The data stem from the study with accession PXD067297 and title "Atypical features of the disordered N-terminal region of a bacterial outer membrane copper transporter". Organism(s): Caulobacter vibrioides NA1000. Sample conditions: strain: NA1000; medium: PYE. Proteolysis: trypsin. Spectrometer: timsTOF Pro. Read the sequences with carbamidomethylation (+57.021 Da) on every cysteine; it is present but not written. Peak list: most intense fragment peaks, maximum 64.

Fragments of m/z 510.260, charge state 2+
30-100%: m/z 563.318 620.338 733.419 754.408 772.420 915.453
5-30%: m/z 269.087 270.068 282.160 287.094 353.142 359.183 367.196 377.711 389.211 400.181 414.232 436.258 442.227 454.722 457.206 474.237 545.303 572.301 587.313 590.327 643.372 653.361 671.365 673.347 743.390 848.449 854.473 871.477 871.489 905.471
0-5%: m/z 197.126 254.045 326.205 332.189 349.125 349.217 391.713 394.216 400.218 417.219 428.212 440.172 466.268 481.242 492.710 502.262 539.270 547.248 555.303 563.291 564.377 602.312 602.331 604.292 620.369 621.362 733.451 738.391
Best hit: NGDLGPVYGK
Estimated probability: 0.99
PTMs: none
Elemental formula: C45H70N12O15
Matched intensity: 46%
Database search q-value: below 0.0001
Protein match: Thymidylate synthase (thyA, Q9A6H0)
Location: 103-112
Taxon: Caulobacter vibrioides
Observed mass: 1018.505 Da
Peptide ends: one end was not made by the enzyme
Stretches of unproven order: Y8-K10
Annotation: 197.126 int. PV, 269.087 b3-18, 270.068 b3-17, 282.160 y5^2, 287.094 b3, 367.196 y3, 400.181 b4, 440.172 b5-17, 457.206 b5, 466.268 y4, 563.318 y5, 620.338 y6, 733.419 y7, 848.449 y8, 905.471 y9